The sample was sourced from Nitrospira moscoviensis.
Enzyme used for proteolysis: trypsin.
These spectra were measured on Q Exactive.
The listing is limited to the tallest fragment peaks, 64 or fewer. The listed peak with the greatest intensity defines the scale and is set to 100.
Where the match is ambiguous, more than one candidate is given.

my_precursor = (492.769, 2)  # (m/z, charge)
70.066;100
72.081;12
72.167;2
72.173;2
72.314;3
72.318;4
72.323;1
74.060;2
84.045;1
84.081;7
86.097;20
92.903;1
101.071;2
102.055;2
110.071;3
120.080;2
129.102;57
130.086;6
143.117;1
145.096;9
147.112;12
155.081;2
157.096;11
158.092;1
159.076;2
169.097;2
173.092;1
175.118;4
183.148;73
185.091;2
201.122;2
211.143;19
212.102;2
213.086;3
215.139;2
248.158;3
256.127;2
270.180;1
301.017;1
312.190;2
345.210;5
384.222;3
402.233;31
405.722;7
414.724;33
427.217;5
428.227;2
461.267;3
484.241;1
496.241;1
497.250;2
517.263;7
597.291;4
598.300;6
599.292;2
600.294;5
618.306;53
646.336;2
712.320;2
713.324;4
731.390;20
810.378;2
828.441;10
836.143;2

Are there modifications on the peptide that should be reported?
The answer is no.

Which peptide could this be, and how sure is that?
1) GVPITDGPTK, 99%

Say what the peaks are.
P immonium = 70.066 | V immonium = 72.081 | T immonium = 74.060 | K-NH3 immonium = 84.081 | L/I immonium = 86.097 | a2 = 129.102 | y1-NH3 = 130.086 | y1 = 147.112 | int(GP) = 155.081 | b2 = 157.096 | int(PI-CO) = 183.148 | int(PI) = 211.143 | int(IT) = 215.139 | y2 = 248.158 | int(GPT) = 256.127 | int(PIT) = 312.190 | y3 = 345.210 | y4-H2O = 384.222 | y4 = 402.233 | y8-H2O^2 = 405.722 | y8^2 = 414.724 | int(PITD) = 427.217 | int(PITDG) = 484.241 | y5 = 517.263 | y6-H2O = 600.294 | y6 = 618.306 | y7 = 731.390 | y8 = 828.441

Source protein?
Putative lactoylglutathione lyase (NITMOv2_0524, A0A0K2G7Q7), residues 103 to 112.

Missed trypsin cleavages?
It has none.

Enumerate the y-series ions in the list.
y1, y2, y3, y4, y5, y6, y7 and y8.